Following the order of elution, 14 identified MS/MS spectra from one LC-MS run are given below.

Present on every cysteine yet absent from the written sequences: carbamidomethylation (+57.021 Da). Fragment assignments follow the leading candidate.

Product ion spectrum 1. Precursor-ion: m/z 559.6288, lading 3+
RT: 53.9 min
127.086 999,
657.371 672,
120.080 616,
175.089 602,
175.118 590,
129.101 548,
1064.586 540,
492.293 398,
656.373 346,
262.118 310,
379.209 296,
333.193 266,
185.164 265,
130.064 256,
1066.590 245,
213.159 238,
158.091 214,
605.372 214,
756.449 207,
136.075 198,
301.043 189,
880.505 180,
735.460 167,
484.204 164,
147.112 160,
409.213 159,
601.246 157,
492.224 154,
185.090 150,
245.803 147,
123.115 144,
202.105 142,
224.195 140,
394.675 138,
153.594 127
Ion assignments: 175.118 y1 +R | 379.209 y3 +GF | 492.293 y4 +L | 605.372 y5 +L | 880.505 y7 +FQ | 1064.586 y9 +PS | 484.204 b5 | 158.091 y1-NH3 | 656.373 y11-H2O 2+ | 175.089 a2 | 120.080 imm. F
Rank 1: AMGSHKPSFQLLGFR at M+1
Estimated probability: 99%
Protein's organism: Nitrospira moscoviensis

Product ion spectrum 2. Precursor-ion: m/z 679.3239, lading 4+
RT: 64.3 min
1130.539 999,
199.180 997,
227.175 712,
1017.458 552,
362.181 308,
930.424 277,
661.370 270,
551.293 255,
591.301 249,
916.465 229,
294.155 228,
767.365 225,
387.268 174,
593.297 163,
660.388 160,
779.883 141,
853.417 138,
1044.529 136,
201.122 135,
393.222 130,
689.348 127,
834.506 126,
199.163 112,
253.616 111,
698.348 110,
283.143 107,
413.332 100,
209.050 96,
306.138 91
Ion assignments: 387.268 y3 +VIR | 916.465 y8 | 1044.529 y9 +Q | 591.301 y10 2+ +H | 698.348 y12 2+ +VD | 779.883 y13 2+ +Y | 853.417 y14 2+ +F | 294.155 b3 +VGH | 393.222 b4 +V | 593.297 b6 +AE | 689.348 y12-H2O 2+
Rank 1: VGHVAESQAEFYVDHQGEVEDVIR at M+1
Estimated probability: 90%
Protein's organism: Nitrospira moscoviensis

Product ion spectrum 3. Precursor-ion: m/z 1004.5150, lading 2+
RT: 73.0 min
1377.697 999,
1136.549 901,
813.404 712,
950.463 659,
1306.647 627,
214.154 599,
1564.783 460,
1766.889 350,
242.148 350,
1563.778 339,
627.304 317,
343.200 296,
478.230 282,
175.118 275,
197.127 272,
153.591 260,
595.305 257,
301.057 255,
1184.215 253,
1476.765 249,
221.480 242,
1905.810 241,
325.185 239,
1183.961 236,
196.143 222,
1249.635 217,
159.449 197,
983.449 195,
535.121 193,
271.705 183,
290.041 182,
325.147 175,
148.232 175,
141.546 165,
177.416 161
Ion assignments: 175.118 y1 +R | 627.304 y5 | 813.404 y7 +SV | 950.463 y8 +H | 1136.549 y9 +W | 1249.635 y10 +L | 1306.647 y11 +G | 1377.697 y12 +A | 1476.765 y13 +V | 1563.778 y14 +S | 242.148 b2 +QL | 343.200 b3 +T | 325.185 b3-H2O | 214.154 a2 | 1564.783 y14 isotope
Rank 1: QLTTSVAGLWHSVSYTTR at M+1
Estimated probability: 99%
Protein's organism: Nitrospira moscoviensis

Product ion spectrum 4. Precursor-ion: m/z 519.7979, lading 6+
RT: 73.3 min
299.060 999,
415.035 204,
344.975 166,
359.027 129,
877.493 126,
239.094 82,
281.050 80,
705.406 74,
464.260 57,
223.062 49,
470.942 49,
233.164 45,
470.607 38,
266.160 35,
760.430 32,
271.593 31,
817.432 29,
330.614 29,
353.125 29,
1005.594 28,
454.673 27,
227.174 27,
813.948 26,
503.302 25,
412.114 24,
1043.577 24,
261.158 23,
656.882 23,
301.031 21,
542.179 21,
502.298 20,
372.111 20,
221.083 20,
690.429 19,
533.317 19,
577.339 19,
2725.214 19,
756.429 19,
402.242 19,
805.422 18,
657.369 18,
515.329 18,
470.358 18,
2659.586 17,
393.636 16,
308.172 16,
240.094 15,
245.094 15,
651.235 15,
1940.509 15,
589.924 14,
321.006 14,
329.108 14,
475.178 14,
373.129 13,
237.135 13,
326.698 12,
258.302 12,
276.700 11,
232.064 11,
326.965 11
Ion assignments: 402.242 y3 +LNR | 515.329 y4 +L | 326.698 y5 2+ +H | 877.493 y7 +PQ | 1005.594 y8 +K | 503.302 y8 2+ | 656.882 y11 2+ +GLH | 705.406 y12 2+ +P | 470.607 y12 3+ | 227.174 b2 +IL | 690.429 b7 | 470.942 y12 3+ isotope
Rank 1: ILGVAHVPGAQIAFLDTPGLHKPQHLLNR at M+1
Estimated probability: 90%
Protein's organism: Nitrospira moscoviensis

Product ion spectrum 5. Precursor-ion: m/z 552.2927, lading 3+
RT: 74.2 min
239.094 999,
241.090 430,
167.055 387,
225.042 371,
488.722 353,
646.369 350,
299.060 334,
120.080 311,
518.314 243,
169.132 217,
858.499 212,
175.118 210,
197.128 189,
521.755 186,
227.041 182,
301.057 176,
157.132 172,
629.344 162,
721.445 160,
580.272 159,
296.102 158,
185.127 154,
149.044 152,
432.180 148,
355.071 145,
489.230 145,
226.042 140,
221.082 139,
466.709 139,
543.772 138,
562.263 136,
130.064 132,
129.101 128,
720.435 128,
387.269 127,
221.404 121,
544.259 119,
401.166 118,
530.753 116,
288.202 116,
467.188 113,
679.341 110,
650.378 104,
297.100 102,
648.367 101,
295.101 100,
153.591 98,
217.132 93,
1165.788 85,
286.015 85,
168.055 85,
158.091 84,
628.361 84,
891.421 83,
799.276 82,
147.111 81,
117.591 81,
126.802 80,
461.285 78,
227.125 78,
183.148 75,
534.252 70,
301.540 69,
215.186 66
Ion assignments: 175.118 y1 +R | 288.202 y2 +L | 387.269 y3 +V | 518.314 y4 +M | 646.369 y5 +Q | 467.188 b4 | 580.272 b5 +L | 679.341 b6 +V | 158.091 y1-NH3 | 629.344 y5-NH3 | 562.263 b5-H2O | 891.421 b8-H2O
Rank 1: EAHELVETVQMVLR at M+1
Estimated probability: 99%
Protein's organism: Nitrospira moscoviensis

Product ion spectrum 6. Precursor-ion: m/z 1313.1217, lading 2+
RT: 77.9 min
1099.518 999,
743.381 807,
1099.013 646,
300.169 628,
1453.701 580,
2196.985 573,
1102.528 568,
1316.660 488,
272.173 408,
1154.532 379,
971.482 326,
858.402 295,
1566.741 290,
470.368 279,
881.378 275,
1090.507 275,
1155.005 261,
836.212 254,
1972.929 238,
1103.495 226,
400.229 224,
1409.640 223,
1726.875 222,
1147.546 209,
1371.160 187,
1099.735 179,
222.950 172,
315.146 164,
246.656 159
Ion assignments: 400.229 y3 +PQR | 743.381 y6 +QTN | 858.402 y7 +D | 971.482 y8 +L | 1102.528 y9 +M | 1316.660 y11 +TI | 1099.013 y20 2+ | 300.169 b2 +LW | 1409.640 b13 | 1090.507 y20-NH3 2+ | 272.173 a2 | 315.146 int WQ | 1099.518 y20 2+ isotope
Rank 1: LWQPGAGGMCLHTIMLDQTNPQR at M+1
Estimated probability: 90%
Protein's organism: Nitrospira moscoviensis

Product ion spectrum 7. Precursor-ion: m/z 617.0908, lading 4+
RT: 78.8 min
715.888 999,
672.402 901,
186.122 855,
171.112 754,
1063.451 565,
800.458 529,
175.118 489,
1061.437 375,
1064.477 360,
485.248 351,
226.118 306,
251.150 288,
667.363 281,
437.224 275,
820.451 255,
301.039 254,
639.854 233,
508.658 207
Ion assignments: 175.118 y1 +R | 672.402 y6 | 800.458 y7 +Q | 667.363 y12 2+ | 715.888 y13 2+ +P | 820.451 b7 | 186.122 a2 | 171.112 int LG | 226.118 int QP | 251.150 int LH
Rank 1: NVWLHLGLTPPADLHQPISVTR at M+1
Estimated probability: 90%
Protein's organism: Nitrospira moscoviensis

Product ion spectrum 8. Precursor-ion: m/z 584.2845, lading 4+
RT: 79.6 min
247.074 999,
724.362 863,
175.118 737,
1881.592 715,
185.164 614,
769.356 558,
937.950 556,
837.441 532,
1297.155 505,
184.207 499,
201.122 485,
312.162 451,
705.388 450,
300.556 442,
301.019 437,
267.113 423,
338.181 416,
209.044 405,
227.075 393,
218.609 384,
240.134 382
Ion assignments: 175.118 y1 +R | 338.181 y2 +Y | 724.362 y5 +EKE | 837.441 y6 +I | 937.950 y15 2+ | 247.074 b2 +MD
Rank 1: MDLVGYRQDVFDGIEKEYR at M+1
Estimated probability: 90%
Protein's organism: Nitrospira moscoviensis

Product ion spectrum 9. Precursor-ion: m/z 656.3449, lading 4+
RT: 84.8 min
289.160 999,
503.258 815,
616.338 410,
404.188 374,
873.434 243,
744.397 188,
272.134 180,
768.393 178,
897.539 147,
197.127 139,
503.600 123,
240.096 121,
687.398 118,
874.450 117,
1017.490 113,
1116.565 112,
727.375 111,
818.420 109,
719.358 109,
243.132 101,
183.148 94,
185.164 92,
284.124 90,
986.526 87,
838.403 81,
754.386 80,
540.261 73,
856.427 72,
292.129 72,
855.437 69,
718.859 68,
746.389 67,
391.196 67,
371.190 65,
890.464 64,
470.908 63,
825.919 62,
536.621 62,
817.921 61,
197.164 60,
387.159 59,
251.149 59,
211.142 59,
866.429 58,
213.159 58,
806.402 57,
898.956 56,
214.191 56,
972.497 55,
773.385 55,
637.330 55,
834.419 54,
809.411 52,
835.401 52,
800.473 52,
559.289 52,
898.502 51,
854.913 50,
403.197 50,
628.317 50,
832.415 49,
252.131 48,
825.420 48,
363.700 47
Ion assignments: 289.160 y2 +NR | 404.188 y3 +D | 503.258 y4 +V | 252.131 y4 2+ | 616.338 y5 +L | 744.397 y6 +Q | 873.434 y7 +E | 986.526 y8 +I | 197.127 b2 +VP | 773.385 b7 | 1116.565 b10 +ETI | 768.393 b13 2+ +KQY | 817.921 b14 2+ +V | 874.450 b15 2+ +I | 272.134 y2-NH3 | 387.159 y3-NH3 | 727.375 y6-NH3 | 363.700 y6-H2O 2+ | 855.437 y7-H2O | 809.411 b14-NH3 2+ | 185.164 int VI-CO | 213.159 int VI | 243.132 int IE | 284.124 int PGE | 292.129 int QY | 371.190 int IEQ | 391.196 int FKD | 559.289 int PGEFK | 818.420 b14 2+ isotope
Rank 1: VPGEFKDETIKQYVIEQLVDNR at M+2
Estimated probability: 99%
Protein's organism: Nitrospira moscoviensis

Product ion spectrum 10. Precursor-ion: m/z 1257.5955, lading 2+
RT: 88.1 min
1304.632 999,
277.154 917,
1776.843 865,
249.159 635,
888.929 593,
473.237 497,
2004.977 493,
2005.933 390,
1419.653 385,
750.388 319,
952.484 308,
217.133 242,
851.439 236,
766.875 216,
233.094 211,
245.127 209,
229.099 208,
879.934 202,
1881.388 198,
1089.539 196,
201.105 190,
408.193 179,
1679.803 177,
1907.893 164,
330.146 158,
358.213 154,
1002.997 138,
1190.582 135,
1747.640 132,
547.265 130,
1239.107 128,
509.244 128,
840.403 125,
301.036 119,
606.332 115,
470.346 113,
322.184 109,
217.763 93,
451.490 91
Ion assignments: 322.184 y2 +FR | 606.332 y5 +GLN | 750.388 y7 +GS | 851.439 y8 +T | 952.484 y9 +T | 1089.539 y10 +H | 1190.582 y11 +T | 1304.632 y13 +GG | 1419.653 y14 +N[Deamidated] | 766.875 y15 2+ +L | 1679.803 y16 +F | 840.403 y16 2+ | 1776.843 y17 +P | 888.929 y17 2+ | 2004.977 y19 +PM | 1002.997 y19 2+ | 277.154 b2 +LY | 408.193 b3 +M | 509.244 b4 +T | 1907.893 b18 | 879.934 y17-H2O 2+ | 249.159 a2 | 201.105 int PM-CO | 217.133 int PF-CO | 229.099 int PM | 233.094 int MT | 245.127 int PF | 330.146 int MTP | 358.213 int PFL | 473.237 int PFLN[Deamidated]
Rank 1: LYMTPMPFLN[Deamidated]GGTHTTGSGLNFR at M+1
Estimated probability: 90%
Protein's organism: Nitrospira moscoviensis

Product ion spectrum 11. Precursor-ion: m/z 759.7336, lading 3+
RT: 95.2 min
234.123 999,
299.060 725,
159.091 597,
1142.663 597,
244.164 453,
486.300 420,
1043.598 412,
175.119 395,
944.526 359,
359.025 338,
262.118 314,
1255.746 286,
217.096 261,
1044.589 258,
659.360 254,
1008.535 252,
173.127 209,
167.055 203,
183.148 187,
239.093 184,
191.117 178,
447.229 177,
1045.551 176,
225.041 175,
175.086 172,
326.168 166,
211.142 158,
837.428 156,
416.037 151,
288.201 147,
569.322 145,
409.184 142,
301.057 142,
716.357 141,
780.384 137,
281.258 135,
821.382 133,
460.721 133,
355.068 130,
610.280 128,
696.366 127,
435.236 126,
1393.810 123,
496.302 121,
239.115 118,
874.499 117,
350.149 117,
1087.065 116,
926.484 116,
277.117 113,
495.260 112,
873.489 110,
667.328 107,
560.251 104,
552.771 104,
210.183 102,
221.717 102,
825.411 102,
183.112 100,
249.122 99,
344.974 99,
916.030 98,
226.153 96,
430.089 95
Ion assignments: 175.119 y1 +R | 496.302 y4 +ALH | 659.360 y5 +Y | 873.489 y7 +TL | 944.526 y8 +A | 1043.598 y9 +V | 1142.663 y10 +V | 1255.746 y11 +I | 262.118 b2 +NF | 409.184 b3 +F | 234.123 a2 | 874.499 y7 isotope
Rank 1: NFFETSSAHIVVATLYALHR at M+1
Estimated probability: 99%
Protein's organism: Nitrospira moscoviensis

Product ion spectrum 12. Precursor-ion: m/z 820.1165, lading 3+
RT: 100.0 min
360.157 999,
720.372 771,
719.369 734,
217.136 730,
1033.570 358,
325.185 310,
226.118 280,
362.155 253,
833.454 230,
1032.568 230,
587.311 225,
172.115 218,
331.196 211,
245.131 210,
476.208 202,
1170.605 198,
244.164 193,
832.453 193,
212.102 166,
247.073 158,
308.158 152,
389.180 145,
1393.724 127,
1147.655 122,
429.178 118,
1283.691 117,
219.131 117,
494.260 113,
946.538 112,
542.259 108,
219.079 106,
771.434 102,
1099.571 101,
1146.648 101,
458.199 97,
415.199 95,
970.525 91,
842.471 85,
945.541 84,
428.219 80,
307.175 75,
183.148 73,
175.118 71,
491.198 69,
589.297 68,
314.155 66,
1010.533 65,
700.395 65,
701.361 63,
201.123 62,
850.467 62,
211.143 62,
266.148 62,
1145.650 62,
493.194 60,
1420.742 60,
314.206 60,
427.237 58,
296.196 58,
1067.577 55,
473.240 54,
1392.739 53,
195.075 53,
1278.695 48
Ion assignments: 175.118 y1 +R | 587.311 y5 | 700.395 y6 +L | 771.434 y7 +A | 842.471 y8 +A | 970.525 y9 +Q | 1099.571 y10 +E | 1170.605 y11 +A | 1283.691 y12 +L | 1420.742 y13 +H | 1010.533 y20 2+ | 212.102 b2 +NP | 325.185 b3 +L | 195.075 b2-NH3 | 307.175 b3-H2O | 308.158 b3-NH3
Rank 1: NPLIGIGSLATHLAEQAALPESVR at M+1
Estimated probability: 99%
Protein's organism: Nitrospira moscoviensis

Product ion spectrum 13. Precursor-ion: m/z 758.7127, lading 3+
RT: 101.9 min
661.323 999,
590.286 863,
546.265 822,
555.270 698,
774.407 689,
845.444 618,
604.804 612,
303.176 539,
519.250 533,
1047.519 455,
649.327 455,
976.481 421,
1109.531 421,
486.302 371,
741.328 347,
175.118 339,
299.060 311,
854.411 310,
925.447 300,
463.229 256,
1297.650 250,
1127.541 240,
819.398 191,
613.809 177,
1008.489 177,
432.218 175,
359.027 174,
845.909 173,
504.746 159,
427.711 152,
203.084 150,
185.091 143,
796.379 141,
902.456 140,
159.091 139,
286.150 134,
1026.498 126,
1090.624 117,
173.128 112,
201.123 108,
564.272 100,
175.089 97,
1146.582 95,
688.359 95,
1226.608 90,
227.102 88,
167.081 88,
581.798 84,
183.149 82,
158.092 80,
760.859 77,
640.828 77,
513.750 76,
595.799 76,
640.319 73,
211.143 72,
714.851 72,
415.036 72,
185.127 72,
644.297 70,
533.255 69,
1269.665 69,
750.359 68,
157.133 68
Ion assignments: 175.118 y1 +R | 303.176 y2 +Q | 432.218 y3 +E | 519.250 y4 +S | 590.286 y5 +A | 661.323 y6 +A | 774.407 y7 +L | 845.444 y8 +A | 976.481 y9 +M | 1047.519 y10 +A | 1146.582 y11 +V | 741.328 b6 | 854.411 b7 +L | 427.711 b7 2+ | 925.447 b8 +A | 463.229 b8 2+ | 1026.498 b9 +T | 513.750 b9 2+ | 1127.541 b10 +T | 564.272 b10 2+ | 1226.608 b11 +V | 613.809 b11 2+ | 1297.650 b12 +A | 649.327 b12 2+ | 714.851 b13 2+ +M | 750.359 b14 2+ +A | 158.092 y1-NH3 | 286.150 y2-NH3 | 644.297 y6-NH3 | 1008.489 b9-H2O | 504.746 b9-H2O 2+ | 1109.531 b10-H2O | 555.270 b10-H2O 2+ | 604.804 b11-H2O 2+ | 640.319 b12-H2O 2+ | 157.133 int LA-CO | 173.128 int TV-CO | 175.089 int AM-CO | 185.127 int LA | 201.123 int TV | 203.084 int AM | 227.102 int PE | 159.091 imm. W
Rank 1: RPEWGDLATTVAMALAASEQR at M+1
Estimated probability: 99%
Protein's organism: Nitrospira moscoviensis

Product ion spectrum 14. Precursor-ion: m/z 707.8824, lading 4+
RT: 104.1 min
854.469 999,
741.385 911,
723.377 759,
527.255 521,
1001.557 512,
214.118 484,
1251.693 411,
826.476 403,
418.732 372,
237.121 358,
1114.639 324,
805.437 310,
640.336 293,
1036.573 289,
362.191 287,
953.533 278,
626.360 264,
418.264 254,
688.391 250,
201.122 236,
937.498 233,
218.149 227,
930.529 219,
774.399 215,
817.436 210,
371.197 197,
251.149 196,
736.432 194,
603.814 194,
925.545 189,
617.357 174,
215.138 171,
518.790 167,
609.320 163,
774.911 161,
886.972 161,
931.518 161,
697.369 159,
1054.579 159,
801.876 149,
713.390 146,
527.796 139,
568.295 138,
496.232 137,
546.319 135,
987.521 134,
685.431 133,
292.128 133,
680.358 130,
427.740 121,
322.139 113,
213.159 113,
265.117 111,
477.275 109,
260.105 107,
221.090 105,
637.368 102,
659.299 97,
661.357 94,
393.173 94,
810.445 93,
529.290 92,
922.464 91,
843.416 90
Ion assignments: 218.149 y2 +AK | 418.264 y4 +SL | 546.319 y5 +Q | 617.357 y6 +A | 688.391 y7 +A | 817.436 y8 +E | 930.529 y9 +L | 1001.557 y10 +A | 1114.639 y11 +L | 1251.693 y12 +H | 626.360 y12 2+ | 805.437 y16 2+ | 886.972 y17 2+ +Y | 937.498 y18 2+ +T | 527.255 b5 | 640.336 b6 +I | 741.385 b7 +T | 371.197 b7 2+ | 854.469 b8 +L | 427.740 b8 2+ | 953.533 b9 +V | 477.275 b9 2+ | 1054.579 b10 +T | 527.796 b10 2+ | 609.320 b11 2+ +Y | 201.122 y2-NH3 | 529.290 y5-NH3 | 723.377 b7-H2O | 362.191 b7-H2O 2+ | 418.732 b8-H2O 2+ | 1036.573 b10-H2O | 518.790 b10-H2O 2+ | 713.390 a7 | 826.476 a8 | 925.545 a9 | 213.159 int LV | 215.138 int IT | 221.090 int YG | 237.121 int TY-CO | 251.149 int HL | 260.105 int GAM | 265.117 int TY | 292.128 int YGA | 322.139 int TYG | 393.173 int TYGA
Rank 1: RPGTDITLVTYGAMVHLALEAAQSLAK at M+2
Estimated probability: 99%
Protein's organism: Nitrospira moscoviensis

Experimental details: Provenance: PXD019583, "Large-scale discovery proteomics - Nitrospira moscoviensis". The sample analysed here came from Nitrospira moscoviensis. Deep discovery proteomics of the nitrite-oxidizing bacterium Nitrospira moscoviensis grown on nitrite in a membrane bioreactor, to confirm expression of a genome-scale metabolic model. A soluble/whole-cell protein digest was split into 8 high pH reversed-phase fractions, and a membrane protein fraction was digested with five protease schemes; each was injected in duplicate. Digest: trypsin. Tandem mass spectra were obtained on Q Exactive.